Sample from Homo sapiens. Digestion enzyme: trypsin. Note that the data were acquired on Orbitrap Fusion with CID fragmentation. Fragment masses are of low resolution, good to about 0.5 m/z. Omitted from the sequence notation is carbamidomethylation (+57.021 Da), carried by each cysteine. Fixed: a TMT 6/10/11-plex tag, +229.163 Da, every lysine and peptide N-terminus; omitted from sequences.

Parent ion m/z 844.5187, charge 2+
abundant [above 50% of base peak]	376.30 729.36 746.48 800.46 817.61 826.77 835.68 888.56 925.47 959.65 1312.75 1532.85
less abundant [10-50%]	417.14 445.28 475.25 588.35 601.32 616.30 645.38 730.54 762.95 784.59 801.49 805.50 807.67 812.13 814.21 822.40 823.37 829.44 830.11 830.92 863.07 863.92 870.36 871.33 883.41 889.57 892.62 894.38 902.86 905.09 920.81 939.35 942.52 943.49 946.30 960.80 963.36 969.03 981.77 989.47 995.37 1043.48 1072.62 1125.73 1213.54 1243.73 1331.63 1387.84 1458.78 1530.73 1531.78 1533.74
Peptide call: SGAGNIAAATGLVK
Probability: 0.90
Chemical formula: C68[13C]8H132N18[15N]2O22
Explained intensity: 55%
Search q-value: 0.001
Taxon: Homo sapiens
Specificity: one end was not made by the enzyme
Fragment annotation:
- y1, 376.30
- a3, 417.14
- b3, 445.28
- y2, 475.25
- y3 or a5, 588.35
- b5, 616.30
- y4, 645.38
- b6, 729.36
- b6 13C, 730.54
- y5, 746.48
- b7, 800.46
- b7 13C, 801.49
- y6, 817.61
- prec-H2O++, 835.68
- b8, 871.33
- y7, 888.56
- y7 13C, 889.57
- b9-NH3, 925.47
- b9, 942.52
- b9 13C, 943.49
- y8, 959.65
- y8 13C, 960.80
- b10, 1043.48
- y9, 1072.62
- b12, 1213.54
- y11, 1243.73
- b13, 1312.75